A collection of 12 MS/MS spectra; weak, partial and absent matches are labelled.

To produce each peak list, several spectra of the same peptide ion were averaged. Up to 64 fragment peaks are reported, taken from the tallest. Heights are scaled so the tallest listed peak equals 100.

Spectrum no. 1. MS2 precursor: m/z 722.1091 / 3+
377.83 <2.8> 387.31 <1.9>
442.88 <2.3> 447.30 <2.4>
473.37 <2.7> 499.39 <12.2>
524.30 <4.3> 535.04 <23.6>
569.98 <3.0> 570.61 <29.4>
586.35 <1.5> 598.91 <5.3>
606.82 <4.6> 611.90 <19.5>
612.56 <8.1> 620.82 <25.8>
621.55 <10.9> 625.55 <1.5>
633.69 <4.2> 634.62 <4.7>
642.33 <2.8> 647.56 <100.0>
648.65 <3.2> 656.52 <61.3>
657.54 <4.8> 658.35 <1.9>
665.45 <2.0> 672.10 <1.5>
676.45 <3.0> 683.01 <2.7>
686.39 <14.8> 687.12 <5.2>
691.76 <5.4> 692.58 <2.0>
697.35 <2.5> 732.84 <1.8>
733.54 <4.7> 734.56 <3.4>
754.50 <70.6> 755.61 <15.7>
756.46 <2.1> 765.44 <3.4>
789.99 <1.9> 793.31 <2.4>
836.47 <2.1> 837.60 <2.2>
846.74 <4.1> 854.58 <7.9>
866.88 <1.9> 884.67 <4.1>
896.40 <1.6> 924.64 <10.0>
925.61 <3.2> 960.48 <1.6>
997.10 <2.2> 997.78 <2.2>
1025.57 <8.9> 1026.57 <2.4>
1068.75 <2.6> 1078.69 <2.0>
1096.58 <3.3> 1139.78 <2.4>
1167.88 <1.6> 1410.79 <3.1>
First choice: (+229.16)-RVAVASALAATAVPALVQAR
Est. probability: 99%
Calculated monoisotopic mass: 2163.3055 Da
Identified fragments: 377.83 [y7++], 442.88 [b7++], 473.37 [y4], 499.39 [b8++], 535.04 [b9++], 570.61 [b10++], 611.90 [b11-H2O++], 620.82 [b11++], 647.56 [b12-H2O++], 656.52 [b12++], 676.45 [y14++], 754.50 [y7], 836.47 [y8-NH3], 846.74 [b16++], 884.67 [b7], 924.64 [y9], 925.61 [y9 isotope], 997.78 [b8], 1025.57 [y10], 1026.57 [y10 isotope], 1068.75 [b9], 1078.69 [y11-H2O], 1096.58 [y11], 1139.78 [b10], 1410.79 [b13]

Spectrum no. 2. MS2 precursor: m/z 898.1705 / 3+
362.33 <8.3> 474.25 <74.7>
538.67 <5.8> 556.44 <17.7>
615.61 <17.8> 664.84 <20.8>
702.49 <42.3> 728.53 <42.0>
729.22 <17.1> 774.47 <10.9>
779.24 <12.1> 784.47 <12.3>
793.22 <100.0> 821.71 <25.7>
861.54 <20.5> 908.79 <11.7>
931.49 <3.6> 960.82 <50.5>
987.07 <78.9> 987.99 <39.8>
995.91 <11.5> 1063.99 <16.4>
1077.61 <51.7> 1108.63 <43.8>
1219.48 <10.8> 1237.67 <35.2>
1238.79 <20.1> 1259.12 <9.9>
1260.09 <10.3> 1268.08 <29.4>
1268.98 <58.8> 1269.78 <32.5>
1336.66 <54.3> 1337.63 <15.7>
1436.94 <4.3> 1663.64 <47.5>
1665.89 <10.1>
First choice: (+229.16)-MIPTK(+229.16)PMVVETFSAYPPLGR
Est. probability: 90%
Calculated monoisotopic mass: 2691.4898 Da
Identified fragments: 474.25 [b2], 702.49 [y6], 728.53 [b9++], 793.22 [b10++], 960.82 [b13++], 987.07 [b14-H2O++], 995.91 [b14++], 1077.61 [b15++], 1108.63 [y10], 1237.67 [y11], 1238.79 [y11 isotope], 1260.09 [b19++], 1336.66 [y12], 1337.63 [y12 isotope]

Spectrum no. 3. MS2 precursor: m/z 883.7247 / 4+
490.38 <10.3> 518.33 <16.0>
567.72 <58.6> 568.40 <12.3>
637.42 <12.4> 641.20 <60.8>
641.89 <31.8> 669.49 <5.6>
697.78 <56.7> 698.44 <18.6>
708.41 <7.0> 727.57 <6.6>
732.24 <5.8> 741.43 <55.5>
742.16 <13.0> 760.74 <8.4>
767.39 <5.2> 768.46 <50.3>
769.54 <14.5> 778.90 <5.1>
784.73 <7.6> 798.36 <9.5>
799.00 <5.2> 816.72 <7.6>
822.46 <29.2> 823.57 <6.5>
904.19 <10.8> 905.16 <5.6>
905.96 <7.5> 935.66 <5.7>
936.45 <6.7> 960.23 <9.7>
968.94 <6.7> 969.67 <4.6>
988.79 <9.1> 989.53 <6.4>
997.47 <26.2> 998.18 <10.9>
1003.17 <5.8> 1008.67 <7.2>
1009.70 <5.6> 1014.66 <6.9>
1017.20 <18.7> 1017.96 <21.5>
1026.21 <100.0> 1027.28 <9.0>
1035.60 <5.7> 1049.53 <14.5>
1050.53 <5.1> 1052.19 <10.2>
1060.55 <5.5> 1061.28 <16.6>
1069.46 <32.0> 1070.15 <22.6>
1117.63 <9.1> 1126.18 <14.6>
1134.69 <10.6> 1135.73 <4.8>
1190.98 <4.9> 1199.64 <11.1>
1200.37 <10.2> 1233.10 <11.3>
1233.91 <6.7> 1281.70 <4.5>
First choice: (+229.16)-TVPAAVPAVVFLSGGQSEEEATLNLNAM(+15.99)NK(+229.16)
Est. probability: 99%
Calculated monoisotopic mass: 3530.8696 Da
Identified fragments: 490.38 [y2], 637.42 [y3], 669.49 [b5], 708.41 [y4], 741.43 [b13++], 768.46 [b6], 769.54 [b6 isotope], 798.36 [b15++], 822.46 [y5], 823.57 [y5 isotope], 905.96 [b17++], 935.66 [y6], 936.45 [b8], 968.94 [y15++], 997.47 [y16++], 1017.20 [y17-H2O++], 1026.21 [y17++], 1035.60 [b9], 1049.53 [y7], 1050.53 [y7 isotope], 1069.46 [y18++], 1126.18 [y19++ or b21-H2O++], 1134.69 [b10], 1135.73 [b10 isotope], 1199.64 [y20++], 1281.70 [b11]

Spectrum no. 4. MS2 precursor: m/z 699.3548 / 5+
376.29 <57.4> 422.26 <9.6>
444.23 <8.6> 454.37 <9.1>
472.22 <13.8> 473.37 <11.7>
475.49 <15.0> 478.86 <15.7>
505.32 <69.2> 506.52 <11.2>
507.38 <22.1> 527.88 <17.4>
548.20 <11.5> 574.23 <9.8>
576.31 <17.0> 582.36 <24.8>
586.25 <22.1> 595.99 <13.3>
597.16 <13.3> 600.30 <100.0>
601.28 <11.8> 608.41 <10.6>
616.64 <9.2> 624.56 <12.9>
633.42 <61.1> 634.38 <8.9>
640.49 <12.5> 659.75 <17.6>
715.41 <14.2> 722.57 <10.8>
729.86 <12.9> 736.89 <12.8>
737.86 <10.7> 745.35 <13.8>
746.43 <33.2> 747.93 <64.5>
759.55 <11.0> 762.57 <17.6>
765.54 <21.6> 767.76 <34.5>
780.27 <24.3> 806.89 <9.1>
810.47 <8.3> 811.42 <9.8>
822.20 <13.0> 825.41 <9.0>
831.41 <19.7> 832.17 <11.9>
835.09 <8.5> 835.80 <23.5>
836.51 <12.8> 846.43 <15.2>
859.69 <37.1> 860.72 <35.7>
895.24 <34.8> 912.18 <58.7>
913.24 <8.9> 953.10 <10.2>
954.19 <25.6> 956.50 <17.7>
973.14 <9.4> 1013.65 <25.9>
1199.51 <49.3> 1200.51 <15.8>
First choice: (+229.16)-DTNWPLGWPIGGFPGPQGPYYC(+57.02)GIGAEK(+229.16)
Est. probability: 90%
Calculated monoisotopic mass: 3491.7378 Da
Identified fragments: 376.29 [y1], 505.32 [y2], 506.52 [y2 isotope], 576.31 [y3], 600.30 [b8++], 633.42 [y4], 634.38 [y4 isotope], 722.57 [y11++], 746.43 [y5], 825.41 [b5-H2O], 835.09 [y13++], 912.18 [y15++], 956.50 [b6], 1199.51 [b8], 1200.51 [b8 isotope]

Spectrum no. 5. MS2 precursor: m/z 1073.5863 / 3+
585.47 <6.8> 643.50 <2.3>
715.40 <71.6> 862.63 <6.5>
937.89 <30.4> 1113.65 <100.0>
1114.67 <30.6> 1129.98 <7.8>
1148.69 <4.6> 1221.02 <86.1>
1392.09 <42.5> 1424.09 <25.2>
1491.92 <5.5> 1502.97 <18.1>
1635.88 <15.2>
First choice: (+229.16)-ALEGDM(+15.99)VTDAPGIALPPVFGAPIRPDVVR
Est. probability: 60%
Identified fragments: 585.47 [y5], 715.40 [b5], 862.63 [b6], 937.89 [y18++], 1129.98 [y22++], 1424.09 [b26++], 1502.97 [y14-NH3]

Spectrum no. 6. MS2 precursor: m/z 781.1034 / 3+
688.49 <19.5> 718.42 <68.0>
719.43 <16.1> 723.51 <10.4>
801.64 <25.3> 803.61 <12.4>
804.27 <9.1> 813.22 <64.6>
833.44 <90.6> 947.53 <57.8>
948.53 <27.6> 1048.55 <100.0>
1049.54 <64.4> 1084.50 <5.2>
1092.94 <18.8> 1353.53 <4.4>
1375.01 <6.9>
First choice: (+229.16)-AAWEIFTPLLHDIDGGK(+229.16)
Est. probability: 90%
Calculated monoisotopic mass: 2340.2884 Da
Identified fragments: 718.42 [y5], 719.43 [y5 isotope], 803.61 [b12-H2O++], 833.44 [y6], 947.53 [b6], 948.53 [b6 isotope], 1048.55 [b7], 1049.54 [b7 isotope]

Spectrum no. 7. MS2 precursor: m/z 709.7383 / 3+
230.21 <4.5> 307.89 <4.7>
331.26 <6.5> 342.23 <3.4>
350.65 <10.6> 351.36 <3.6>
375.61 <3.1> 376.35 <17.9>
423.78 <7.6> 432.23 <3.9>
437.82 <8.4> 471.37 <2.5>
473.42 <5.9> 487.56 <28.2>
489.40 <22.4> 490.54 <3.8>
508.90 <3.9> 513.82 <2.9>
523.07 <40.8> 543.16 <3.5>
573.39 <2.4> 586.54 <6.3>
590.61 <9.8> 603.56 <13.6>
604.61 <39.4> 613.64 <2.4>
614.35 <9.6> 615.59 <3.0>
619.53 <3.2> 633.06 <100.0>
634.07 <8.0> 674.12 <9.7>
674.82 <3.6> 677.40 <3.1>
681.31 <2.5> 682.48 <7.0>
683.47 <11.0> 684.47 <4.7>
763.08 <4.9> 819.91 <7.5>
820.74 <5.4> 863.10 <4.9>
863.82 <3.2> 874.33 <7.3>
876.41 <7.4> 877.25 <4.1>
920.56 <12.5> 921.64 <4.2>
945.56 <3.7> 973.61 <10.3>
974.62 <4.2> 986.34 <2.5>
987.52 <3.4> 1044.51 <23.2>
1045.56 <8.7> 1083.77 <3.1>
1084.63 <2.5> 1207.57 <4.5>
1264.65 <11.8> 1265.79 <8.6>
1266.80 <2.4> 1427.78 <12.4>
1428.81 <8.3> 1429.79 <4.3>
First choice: (+229.16)-RVEPYVAYGYPNLK(+229.16)
Est. probability: 99%
Calculated monoisotopic mass: 2126.1930 Da
Identified fragments: 307.89 [b3++], 350.65 [y4++], 376.35 [y1], 437.82 [b5++], 471.37 [y2-H2O], 487.56 [b6++], 489.40 [y2], 490.54 [y2 isotope], 513.82 [b7-H2O++], 523.07 [b7++], 603.56 [y3], 604.61 [b8++], 614.35 [b3], 633.06 [b9++], 682.48 [y4-H2O], 683.47 [y4-NH3 or a4], 763.08 [b11++], 819.91 [b12++], 876.41 [b13++], 920.56 [y6], 921.64 [y6 isotope], 945.56 [a6], 973.61 [b6], 974.62 [b6 isotope], 1044.51 [b7], 1045.56 [b7 isotope], 1083.77 [y7], 1084.63 [y7 isotope], 1207.57 [b8], 1264.65 [b9], 1265.79 [b9 isotope], 1427.78 [b10], 1428.81 [b10 isotope]

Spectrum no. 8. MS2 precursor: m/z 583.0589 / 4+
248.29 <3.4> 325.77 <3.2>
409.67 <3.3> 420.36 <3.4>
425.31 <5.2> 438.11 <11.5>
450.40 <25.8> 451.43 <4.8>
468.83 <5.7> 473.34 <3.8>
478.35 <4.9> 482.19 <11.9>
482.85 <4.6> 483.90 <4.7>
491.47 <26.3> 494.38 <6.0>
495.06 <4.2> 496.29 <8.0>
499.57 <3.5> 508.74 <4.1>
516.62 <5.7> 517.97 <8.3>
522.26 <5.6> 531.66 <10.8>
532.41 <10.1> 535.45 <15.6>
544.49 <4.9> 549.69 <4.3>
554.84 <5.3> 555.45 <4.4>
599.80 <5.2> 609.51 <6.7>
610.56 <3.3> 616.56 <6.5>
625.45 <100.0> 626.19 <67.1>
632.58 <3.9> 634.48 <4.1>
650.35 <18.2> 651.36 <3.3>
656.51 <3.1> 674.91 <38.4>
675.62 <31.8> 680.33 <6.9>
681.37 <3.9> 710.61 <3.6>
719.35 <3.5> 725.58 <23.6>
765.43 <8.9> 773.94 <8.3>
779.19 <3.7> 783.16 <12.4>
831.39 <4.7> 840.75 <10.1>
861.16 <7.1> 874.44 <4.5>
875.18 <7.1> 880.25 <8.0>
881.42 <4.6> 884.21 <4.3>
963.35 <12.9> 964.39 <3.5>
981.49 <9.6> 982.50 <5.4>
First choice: (+229.16)-YGLSDDTVDFIGHALALHR
Est. probability: 99%
Calculated monoisotopic mass: 2328.2065 Da
Identified fragments: 425.31 [y3], 450.40 [y12+++ or b2], 491.47 [b7++], 494.38 [y9++], 496.29 [y4], 609.51 [y5], 610.56 [y5 isotope], 625.45 [y11++], 650.35 [b4], 651.36 [b4 isotope], 674.91 [y12++], 680.33 [y6], 681.37 [y6 isotope], 725.58 [y13++], 765.43 [b5], 773.94 [y14-H2O++], 783.16 [y14++], 840.75 [y15++], 874.44 [y8], 981.49 [b7], 982.50 [b7 isotope]

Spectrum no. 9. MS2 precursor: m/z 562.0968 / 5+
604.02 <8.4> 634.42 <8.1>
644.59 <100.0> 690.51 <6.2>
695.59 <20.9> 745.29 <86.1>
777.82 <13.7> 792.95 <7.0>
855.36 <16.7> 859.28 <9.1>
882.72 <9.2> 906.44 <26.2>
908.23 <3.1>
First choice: (+229.16)-HIEDMHVLITTPFHPAYVTAER
Est. probability: 90%
Calculated monoisotopic mass: 2805.4475 Da
Identified fragments: 634.42 [b14+++], 644.59 [y11++], 690.51 [b16+++], 745.29 [y13++], 777.82 [b18+++], 792.95 [y14-H2O++], 855.36 [b5], 882.72 [b13++], 906.44 [y8], 908.23 [y16++]

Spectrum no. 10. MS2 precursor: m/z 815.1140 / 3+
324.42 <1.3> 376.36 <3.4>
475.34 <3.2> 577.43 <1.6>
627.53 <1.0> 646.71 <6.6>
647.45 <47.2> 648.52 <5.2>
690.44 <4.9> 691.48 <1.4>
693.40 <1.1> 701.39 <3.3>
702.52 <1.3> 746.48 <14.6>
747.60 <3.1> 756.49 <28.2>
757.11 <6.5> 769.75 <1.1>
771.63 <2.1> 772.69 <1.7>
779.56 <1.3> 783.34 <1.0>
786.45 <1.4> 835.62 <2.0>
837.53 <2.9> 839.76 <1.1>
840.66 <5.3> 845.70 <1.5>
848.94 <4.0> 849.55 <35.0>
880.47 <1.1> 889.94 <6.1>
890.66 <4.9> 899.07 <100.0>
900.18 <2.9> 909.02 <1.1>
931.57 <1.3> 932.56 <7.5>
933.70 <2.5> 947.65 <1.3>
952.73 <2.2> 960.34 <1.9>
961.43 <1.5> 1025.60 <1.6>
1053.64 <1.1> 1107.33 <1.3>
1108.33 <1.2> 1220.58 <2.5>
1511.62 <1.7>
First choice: (+229.16)-FTVIFDTGSSNLWVPSSK(+229.16)
Est. probability: 99%
Calculated monoisotopic mass: 2442.3201 Da
Identified fragments: 376.36 [y1], 647.45 [y4], 648.52 [y4 isotope], 690.44 [b4], 691.48 [b4 isotope], 746.48 [y5], 756.49 [b12++], 837.53 [b5], 840.66 [b13-H2O++], 849.55 [b13++], 889.94 [b14-H2O++], 899.07 [b14++], 932.56 [y6], 933.70 [y6 isotope], 952.73 [b6], 1053.64 [b7]

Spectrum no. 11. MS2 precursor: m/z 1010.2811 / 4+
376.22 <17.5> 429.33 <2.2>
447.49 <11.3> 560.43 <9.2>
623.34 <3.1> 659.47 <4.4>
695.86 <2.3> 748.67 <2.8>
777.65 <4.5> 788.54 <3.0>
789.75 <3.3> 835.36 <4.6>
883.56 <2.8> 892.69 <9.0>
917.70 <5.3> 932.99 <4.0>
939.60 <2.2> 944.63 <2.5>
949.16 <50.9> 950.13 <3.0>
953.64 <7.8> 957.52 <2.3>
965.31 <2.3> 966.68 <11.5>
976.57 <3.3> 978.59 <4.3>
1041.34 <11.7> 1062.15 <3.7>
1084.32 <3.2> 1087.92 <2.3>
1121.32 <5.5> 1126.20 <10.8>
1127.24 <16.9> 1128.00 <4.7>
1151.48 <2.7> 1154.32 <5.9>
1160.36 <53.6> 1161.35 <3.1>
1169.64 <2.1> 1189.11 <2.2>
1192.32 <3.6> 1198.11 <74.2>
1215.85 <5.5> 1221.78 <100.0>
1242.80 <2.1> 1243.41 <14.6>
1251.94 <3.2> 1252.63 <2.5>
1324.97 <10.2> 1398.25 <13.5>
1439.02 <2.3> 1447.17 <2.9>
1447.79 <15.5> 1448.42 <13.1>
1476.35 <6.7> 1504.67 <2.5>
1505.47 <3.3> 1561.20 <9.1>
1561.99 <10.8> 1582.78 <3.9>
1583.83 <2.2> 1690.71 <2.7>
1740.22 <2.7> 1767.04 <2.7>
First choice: (+229.16)-SFQGVLDGK(+229.16)YDDLPEQSFYM(+15.99)VGGIEEVIAK(+229.16)
Est. probability: 99%
Calculated monoisotopic mass: 4037.0952 Da
Identified fragments: 376.22 [y1], 429.33 [y2-H2O], 447.49 [y2], 560.43 [y3], 659.47 [y4], 788.54 [y5], 892.69 [b12++], 917.70 [y6], 949.16 [b13++], 976.57 [b7], 1062.15 [b15++], 1126.20 [b16++], 1169.64 [b17++], 1243.41 [b18++ or y20++], 1324.97 [y21++ or b19++], 1398.25 [b20++], 1447.79 [b21++], 1476.35 [b22++], 1561.20 [b24++], 1740.22 [b27++]

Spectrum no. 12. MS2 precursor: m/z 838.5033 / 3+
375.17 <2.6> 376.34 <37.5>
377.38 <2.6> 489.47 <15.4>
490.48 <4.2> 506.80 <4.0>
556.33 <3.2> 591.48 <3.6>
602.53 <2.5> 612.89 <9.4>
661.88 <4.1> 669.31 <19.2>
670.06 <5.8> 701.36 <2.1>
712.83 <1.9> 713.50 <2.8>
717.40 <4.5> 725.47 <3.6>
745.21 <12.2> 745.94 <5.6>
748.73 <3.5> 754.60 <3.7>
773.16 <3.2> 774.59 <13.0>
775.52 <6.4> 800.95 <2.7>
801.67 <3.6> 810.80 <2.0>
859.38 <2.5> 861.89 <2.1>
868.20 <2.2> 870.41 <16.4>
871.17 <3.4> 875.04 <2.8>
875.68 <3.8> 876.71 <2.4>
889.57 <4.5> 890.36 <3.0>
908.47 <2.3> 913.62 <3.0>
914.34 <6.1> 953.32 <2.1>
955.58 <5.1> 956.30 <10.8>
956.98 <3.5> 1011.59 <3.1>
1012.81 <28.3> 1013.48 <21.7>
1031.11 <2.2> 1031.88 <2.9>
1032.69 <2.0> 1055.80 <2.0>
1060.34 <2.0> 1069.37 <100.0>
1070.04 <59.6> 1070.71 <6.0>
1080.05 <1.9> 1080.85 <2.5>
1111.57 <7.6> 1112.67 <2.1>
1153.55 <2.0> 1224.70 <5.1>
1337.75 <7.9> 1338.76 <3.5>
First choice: (+229.16)-LQELNNAVIISTITGDLIK(+229.16)
Est. probability: 99%
Calculated monoisotopic mass: 2512.4882 Da
Identified fragments: 376.34 [y1], 377.38 [y1 isotope], 489.47 [y2], 490.48 [y2 isotope], 602.53 [y3], 612.89 [b9++], 669.31 [b10++], 713.50 [b4], 717.40 [y4], 774.59 [y5], 775.52 [y5 isotope], 870.41 [b14++], 875.68 [y6], 876.71 [y6 isotope], 956.30 [b16++], 1012.81 [b7 or b17++], 1069.37 [b18++], 1111.57 [b8], 1112.67 [b8 isotope], 1224.70 [b9], 1337.75 [b10], 1338.76 [b10 isotope]

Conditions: Organism(s): Zea mays. Fragmentation was done with CID. Fragments were measured at unit resolution, so match them within 0.5 m/z.